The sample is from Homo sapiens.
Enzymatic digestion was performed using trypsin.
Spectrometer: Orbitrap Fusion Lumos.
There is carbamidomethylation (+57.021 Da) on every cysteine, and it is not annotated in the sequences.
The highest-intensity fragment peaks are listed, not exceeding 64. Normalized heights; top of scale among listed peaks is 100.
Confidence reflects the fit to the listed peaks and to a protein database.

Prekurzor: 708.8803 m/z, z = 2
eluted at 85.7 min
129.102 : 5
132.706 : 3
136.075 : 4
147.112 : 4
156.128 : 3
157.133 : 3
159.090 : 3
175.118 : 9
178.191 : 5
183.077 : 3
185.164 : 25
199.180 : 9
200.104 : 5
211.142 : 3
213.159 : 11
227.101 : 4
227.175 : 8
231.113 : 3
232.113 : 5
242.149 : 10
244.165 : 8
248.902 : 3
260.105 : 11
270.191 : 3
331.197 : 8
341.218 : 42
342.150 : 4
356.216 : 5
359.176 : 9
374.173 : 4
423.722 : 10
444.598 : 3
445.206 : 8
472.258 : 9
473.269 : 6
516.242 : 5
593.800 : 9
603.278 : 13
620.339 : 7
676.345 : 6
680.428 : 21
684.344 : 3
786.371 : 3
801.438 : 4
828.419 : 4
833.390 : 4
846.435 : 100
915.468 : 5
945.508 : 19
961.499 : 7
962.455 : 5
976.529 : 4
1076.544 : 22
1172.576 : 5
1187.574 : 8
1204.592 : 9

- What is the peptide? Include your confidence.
  VIQMVPEFAASPK (confidence 99%)

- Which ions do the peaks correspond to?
  m/z 147.112: y(1) +K
m/z 244.165: y(2) +P
m/z 331.197: y(3) +S
m/z 473.269: y(5) +AA
m/z 620.339: y(6) +F
m/z 846.435: y(8) +PE
m/z 423.722: y(8)++
m/z 945.508: y(9) +V
m/z 1076.544: y(10) +M
m/z 1204.592: y(11) +Q
m/z 213.159: b(2) +VI
m/z 341.218: b(3) +Q
m/z 472.258: b(4) +M
m/z 129.102: y(1)-H2O
m/z 828.419: y(8)-H2O
m/z 1187.574: y(11)-NH3
m/z 593.800: y(11)-H2O++
m/z 185.164: a(2)
m/z 227.101: int PE
m/z 232.113: int QM-CO
m/z 242.149: int IQ
m/z 260.105: int QM
m/z 359.176: int QMV
m/z 445.206: int PEFA
m/z 516.242: int PEFAA
m/z 603.278: int PEFAAS

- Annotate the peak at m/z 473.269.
  The peak at m/z 473.269 comes from y(5), that is, the last 5 residues (AASPK), charge 1+.

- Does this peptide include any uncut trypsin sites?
  There are none.

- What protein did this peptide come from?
  Sorting nexin-29 (SNX29, Q8TEQ0), residues 749 to 761.